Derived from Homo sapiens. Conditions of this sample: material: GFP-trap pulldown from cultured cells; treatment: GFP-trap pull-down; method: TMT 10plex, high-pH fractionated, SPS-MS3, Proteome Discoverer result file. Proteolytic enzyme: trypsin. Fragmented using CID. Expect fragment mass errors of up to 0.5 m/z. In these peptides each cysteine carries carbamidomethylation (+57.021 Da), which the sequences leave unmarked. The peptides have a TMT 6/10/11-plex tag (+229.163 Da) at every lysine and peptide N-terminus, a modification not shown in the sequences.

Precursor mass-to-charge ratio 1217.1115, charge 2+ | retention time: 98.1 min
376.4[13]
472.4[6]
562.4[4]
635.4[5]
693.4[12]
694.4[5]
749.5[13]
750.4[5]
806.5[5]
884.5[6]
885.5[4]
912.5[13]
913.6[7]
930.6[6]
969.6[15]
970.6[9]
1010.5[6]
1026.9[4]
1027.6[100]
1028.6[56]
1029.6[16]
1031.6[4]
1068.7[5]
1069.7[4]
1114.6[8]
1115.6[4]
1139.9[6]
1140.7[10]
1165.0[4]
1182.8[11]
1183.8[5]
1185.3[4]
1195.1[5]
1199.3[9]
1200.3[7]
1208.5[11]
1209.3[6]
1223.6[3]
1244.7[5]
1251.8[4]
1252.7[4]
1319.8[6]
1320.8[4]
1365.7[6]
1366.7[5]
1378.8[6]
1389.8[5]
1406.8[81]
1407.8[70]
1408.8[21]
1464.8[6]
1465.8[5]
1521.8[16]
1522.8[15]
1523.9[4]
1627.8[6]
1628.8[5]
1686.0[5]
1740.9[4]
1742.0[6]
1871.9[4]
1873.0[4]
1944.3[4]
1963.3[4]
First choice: LEYNYN[+0.9840]SHNVYIMADK
Certainty: near certain
Lower-ranked matches: none found
PTMs: deamidation on N6; Formula: C104[13C]8H167N23[15N]2O33S; Monoisotopic mass: 2432.2088 Da; Precursor error: -0.1 ppm; Bonds covered: 13 of 15; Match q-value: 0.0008; From protein: Green fluorescent protein (GFP, P42212); Location: 141-156; Protein's organism: Aequorea victoria; Precursor neutral mass: 2432.208 Da; Residues the ladder does not order: L1-E2, A14-D15
Ions assigned:
376.4[13] <y1>
472.4[6] <b2>
562.4[4] <y3>
635.4[5] <b3>
693.4[12] <y4>
694.4[5] <y4+i>
749.5[13] <b4>
750.4[5] <b4+i>
806.5[5] <y5>
884.5[6] <a5>
885.5[4] <none>
912.5[13] <b5>
913.6[7] <b5+i>
930.6[6] <none>
969.6[15] <y6>
970.6[9] <y6+i>
1010.5[6] <b6-NH3>
1026.9[4] <none>
1027.6[100] <b6>
1028.6[56] <b6+i>
1029.6[16] <none>
1031.6[4] <none>
1068.7[5] <y7>
1069.7[4] <y7+i>
1114.6[8] <b7>
1115.6[4] <b7+i>
1139.9[6] <none>
1140.7[10] <none>
1165.0[4] <none>
1182.8[11] <y8>
1183.8[5] <y8+i>
1185.3[4] <none>
1195.1[5] <none>
1199.3[9] <none>
1200.3[7] <none>
1208.5[11] <prec-H2O^2>
1209.3[6] <none>
1223.6[3] <a8>
1244.7[5] <none>
1251.8[4] <b8>
1252.7[4] <b8+i>
1319.8[6] <y9>
1320.8[4] <y9+i>
1365.7[6] <b9>
1366.7[5] <b9+i>
1378.8[6] <none>
1389.8[5] <y10-NH3>
1406.8[81] <y10>
1407.8[70] <y10+i>
1408.8[21] <none>
1464.8[6] <b10>
1465.8[5] <b10+i>
1521.8[16] <y11>
1522.8[15] <y11+i>
1523.9[4] <none>
1627.8[6] <b11>
1628.8[5] <b11+i>
1686.0[5] <none>
1740.9[4] <b12>
1742.0[6] <none>
1871.9[4] <b13>
1873.0[4] <b13+i>
1944.3[4] <none>
1963.3[4] <none>